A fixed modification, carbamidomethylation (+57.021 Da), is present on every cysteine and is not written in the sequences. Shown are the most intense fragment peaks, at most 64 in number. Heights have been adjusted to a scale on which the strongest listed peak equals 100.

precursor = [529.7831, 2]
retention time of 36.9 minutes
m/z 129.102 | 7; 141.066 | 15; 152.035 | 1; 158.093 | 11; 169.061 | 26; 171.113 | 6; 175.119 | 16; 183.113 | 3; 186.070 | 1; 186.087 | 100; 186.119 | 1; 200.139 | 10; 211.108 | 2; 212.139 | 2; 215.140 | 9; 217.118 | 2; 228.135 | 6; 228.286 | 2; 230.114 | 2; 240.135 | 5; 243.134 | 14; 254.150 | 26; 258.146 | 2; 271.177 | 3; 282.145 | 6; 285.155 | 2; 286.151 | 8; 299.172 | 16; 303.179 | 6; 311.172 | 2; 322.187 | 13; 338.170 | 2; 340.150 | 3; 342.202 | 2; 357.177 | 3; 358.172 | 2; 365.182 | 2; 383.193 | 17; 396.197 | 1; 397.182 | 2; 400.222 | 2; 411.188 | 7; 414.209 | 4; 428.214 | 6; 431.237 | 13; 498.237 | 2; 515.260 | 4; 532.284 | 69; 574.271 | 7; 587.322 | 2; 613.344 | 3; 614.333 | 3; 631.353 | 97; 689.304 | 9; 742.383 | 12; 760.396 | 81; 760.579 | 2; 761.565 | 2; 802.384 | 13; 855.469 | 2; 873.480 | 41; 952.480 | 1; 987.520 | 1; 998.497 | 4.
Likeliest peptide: ANLEVTQQR
Confidence: secure
Also possible: n/a
Formula: C43H75N15O16; Monoisotopic mass: 1057.5516 Da; Precursor error: +0.0 ppm; Cleavages seen: 8 of 8
What each peak is:
m/z 129.102 | 7 <?>; 141.066 | 15 <?>; 152.035 | 1 <?>; 158.093 | 11 <a2>; 169.061 | 26 <b2-17>; 171.113 | 6 <?>; 175.119 | 16 <y1>; 183.113 | 3 <?>; 186.070 | 1 <?>; 186.087 | 100 <b2>; 186.119 | 1 <?>; 200.139 | 10 <int(NL-28)>; 211.108 | 2 <?>; 212.139 | 2 <?>; 215.140 | 9 <int(LE-28)>; 217.118 | 2 <?>; 228.135 | 6 <int(NL)>; 228.286 | 2 <?>; 230.114 | 2 <int(TQ)>; 240.135 | 5 <?>; 243.134 | 14 <int(LE)>; 254.150 | 26 <?>; 258.146 | 2 <?>; 271.177 | 3 <a3>; 282.145 | 6 <b3-17>; 285.155 | 2 <?>; 286.151 | 8 <y2-17>; 299.172 | 16 <b3>; 303.179 | 6 <y2>; 311.172 | 2 <?>; 322.187 | 13 <?>; 338.170 | 2 <?>; 340.150 | 3 <?>; 342.202 | 2 <int(LEV)>; 357.177 | 3 <int(NLE)>; 358.172 | 2 <int(TQQ)>; 365.182 | 2 <?>; 383.193 | 17 <?>; 396.197 | 1 <?>; 397.182 | 2 <?>; 400.222 | 2 <a4>; 411.188 | 7 <b4-17>; 414.209 | 4 <y3-17>; 428.214 | 6 <b4>; 431.237 | 13 <y3>; 498.237 | 2 <?>; 515.260 | 4 <y4-17>; 532.284 | 69 <y4>; 574.271 | 7 <?>; 587.322 | 2 <?>; 613.344 | 3 <y5-18>; 614.333 | 3 <?>; 631.353 | 97 <y5>; 689.304 | 9 <?>; 742.383 | 12 <y6-18>; 760.396 | 81 <y6>; 760.579 | 2 <?>; 761.565 | 2 <?>; 802.384 | 13 <?>; 855.469 | 2 <y7-18>; 873.480 | 41 <y7>; 952.480 | 1 <?>; 987.520 | 1 <y8>; 998.497 | 4 <?>.

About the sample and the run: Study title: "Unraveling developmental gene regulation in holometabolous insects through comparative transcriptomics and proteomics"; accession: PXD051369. organism=Bombyx mori. The sample: material: whole animal; time: egg, freshly laid (white); stage: egg. The protease here was trypsin. The measurements used Orbitrap Exploris 480 as the mass spectrometer and HCD for fragmentation.